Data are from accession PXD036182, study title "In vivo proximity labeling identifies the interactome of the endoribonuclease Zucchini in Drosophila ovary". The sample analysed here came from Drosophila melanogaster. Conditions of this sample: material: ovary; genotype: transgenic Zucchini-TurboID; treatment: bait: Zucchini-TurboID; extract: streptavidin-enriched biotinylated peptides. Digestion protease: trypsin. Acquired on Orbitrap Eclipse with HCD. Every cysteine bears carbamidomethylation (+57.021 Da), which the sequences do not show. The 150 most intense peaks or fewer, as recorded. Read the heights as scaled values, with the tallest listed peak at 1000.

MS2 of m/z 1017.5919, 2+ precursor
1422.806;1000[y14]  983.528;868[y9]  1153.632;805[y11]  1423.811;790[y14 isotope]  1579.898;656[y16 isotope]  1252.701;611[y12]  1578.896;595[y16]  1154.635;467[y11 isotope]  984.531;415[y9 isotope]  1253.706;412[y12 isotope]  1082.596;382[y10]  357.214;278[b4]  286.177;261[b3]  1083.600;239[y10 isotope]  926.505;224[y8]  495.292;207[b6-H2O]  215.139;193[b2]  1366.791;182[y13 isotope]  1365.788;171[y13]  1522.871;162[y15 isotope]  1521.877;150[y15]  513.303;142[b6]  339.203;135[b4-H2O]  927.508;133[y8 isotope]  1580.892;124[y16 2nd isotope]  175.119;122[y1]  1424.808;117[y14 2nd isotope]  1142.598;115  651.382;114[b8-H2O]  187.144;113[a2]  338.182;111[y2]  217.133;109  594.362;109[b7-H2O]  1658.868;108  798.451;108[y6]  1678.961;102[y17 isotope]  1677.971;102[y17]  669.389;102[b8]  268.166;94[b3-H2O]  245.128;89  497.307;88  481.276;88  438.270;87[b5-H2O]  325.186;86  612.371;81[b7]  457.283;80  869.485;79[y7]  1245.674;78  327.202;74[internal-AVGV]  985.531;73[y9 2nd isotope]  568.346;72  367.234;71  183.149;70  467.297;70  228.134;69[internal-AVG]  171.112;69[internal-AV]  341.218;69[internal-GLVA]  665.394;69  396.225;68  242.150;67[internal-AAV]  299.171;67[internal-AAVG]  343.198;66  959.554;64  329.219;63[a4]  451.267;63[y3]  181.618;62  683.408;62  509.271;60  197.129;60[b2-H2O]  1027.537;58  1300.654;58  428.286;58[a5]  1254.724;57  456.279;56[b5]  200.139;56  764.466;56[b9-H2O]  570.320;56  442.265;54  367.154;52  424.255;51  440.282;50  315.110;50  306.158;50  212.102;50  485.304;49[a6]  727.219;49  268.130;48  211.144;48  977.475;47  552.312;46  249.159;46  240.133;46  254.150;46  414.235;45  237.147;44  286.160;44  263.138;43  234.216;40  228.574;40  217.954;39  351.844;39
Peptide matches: {"TLAAVGVGLVAVGGASFLLYR": "99%"}
Formula: C95H156N24O25
Monoisotopic mass: 2033.1673 Da
Precursor error: +0.9 ppm
Explained intensity: 80%
Bond coverage: 17 of 20
Protein match: RH59033p (Marc, Q8SXE5)
Species: Drosophila melanogaster
Measured neutral mass: 2033.169 Da
Stretches of unproven order: T1-L2, S16-L18